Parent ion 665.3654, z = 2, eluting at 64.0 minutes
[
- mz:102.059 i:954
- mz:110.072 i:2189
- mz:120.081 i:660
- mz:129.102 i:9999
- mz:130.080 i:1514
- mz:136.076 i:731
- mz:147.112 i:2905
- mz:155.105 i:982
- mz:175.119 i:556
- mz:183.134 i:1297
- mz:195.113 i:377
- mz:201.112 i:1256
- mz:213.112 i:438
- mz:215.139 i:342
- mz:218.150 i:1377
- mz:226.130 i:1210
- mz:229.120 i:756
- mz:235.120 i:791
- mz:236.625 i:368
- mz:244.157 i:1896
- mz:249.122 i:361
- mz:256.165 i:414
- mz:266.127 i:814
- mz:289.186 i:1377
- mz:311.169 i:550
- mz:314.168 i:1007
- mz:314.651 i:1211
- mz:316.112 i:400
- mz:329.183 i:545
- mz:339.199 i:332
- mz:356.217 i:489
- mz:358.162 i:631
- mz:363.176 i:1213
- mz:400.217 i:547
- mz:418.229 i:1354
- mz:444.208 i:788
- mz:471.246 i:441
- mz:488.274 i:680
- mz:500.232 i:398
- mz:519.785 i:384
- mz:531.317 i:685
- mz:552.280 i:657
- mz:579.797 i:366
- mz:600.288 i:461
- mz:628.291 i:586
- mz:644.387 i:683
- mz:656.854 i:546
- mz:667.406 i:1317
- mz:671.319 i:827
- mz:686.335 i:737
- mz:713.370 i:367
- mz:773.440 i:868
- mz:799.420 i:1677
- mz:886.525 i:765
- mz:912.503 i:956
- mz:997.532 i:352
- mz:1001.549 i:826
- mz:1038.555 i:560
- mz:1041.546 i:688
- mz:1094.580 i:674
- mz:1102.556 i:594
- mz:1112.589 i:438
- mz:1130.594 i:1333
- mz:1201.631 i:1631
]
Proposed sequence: KAEDIELIEAAK, 99%
Mods: none; Error: -1.9 ppm; Explained intensity: 53%; Backbone bonds with an ion: 11 of 11; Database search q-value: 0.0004; Neutral mass: 1328.716 Da; Order taken from the database: none
Fragment matches:
[
- mz:102.059 i:954 id:n/a
- mz:110.072 i:2189 id:n/a
- mz:120.081 i:660 id:n/a
- mz:129.102 i:9999 id:y1-H2O
- mz:130.080 i:1514 id:n/a
- mz:136.076 i:731 id:n/a
- mz:147.112 i:2905 id:y1
- mz:155.105 i:982 id:n/a
- mz:175.119 i:556 id:n/a
- mz:183.134 i:1297 id:n/a
- mz:195.113 i:377 id:n/a
- mz:201.112 i:1256 id:n/a
- mz:213.112 i:438 id:n/a
- mz:215.139 i:342 id:n/a
- mz:218.150 i:1377 id:y2
- mz:226.130 i:1210 id:n/a
- mz:229.120 i:756 id:n/a
- mz:235.120 i:791 id:n/a
- mz:236.625 i:368 id:n/a
- mz:244.157 i:1896 id:n/a
- mz:249.122 i:361 id:n/a
- mz:256.165 i:414 id:n/a
- mz:266.127 i:814 id:n/a
- mz:289.186 i:1377 id:y3
- mz:311.169 i:550 id:b3-H2O
- mz:314.168 i:1007 id:n/a
- mz:314.651 i:1211 id:n/a
- mz:316.112 i:400 id:AED internal
- mz:329.183 i:545 id:b3
- mz:339.199 i:332 id:n/a
- mz:356.217 i:489 id:IEL internal
- mz:358.162 i:631 id:EDI internal
- mz:363.176 i:1213 id:n/a
- mz:400.217 i:547 id:b7^2
- mz:418.229 i:1354 id:y4
- mz:444.208 i:788 id:b4
- mz:471.246 i:441 id:DIEL internal
- mz:488.274 i:680 id:n/a
- mz:500.232 i:398 id:n/a
- mz:519.785 i:384 id:n/a
- mz:531.317 i:685 id:y5
- mz:552.280 i:657 id:n/a
- mz:579.797 i:366 id:n/a
- mz:600.288 i:461 id:n/a
- mz:628.291 i:586 id:n/a
- mz:644.387 i:683 id:n/a
- mz:656.854 i:546 id:precursor-NH3^2
- mz:667.406 i:1317 id:n/a
- mz:671.319 i:827 id:n/a
- mz:686.335 i:737 id:b6
- mz:713.370 i:367 id:n/a
- mz:773.440 i:868 id:y7
- mz:799.420 i:1677 id:b7
- mz:886.525 i:765 id:y8
- mz:912.503 i:956 id:b8
- mz:997.532 i:352 id:n/a
- mz:1001.549 i:826 id:y9
- mz:1038.555 i:560 id:n/a
- mz:1041.546 i:688 id:b9
- mz:1094.580 i:674 id:b10-H2O
- mz:1102.556 i:594 id:n/a
- mz:1112.589 i:438 id:b10
- mz:1130.594 i:1333 id:y10
- mz:1201.631 i:1631 id:y11
]

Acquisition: The sample derives from Campylobacter jejuni subsp. jejuni 81116. The study characterises the oxidative Dsb disulfide-bond system of Campylobacter jejuni, combining structural and biochemical work on two monomeric DsbA proteins. Comparative proteomics of periplasmic extracts compared wild-type cells with a double mutant lacking DsbA1 and C8J_1298, with three biological replicates each, to identify Dsb substrates. Sample conditions: strain: 81116; genome: CP000814; material: cells; extract: periplasmic proteins (osmotic shock, TCA precipitation); medium: BHI with 5% fetal bovine serum; time: 16-18 h; setting: microaerobic, 37 °C. Protease for the digest: trypsin. MS/MS acquired on Q Exactive.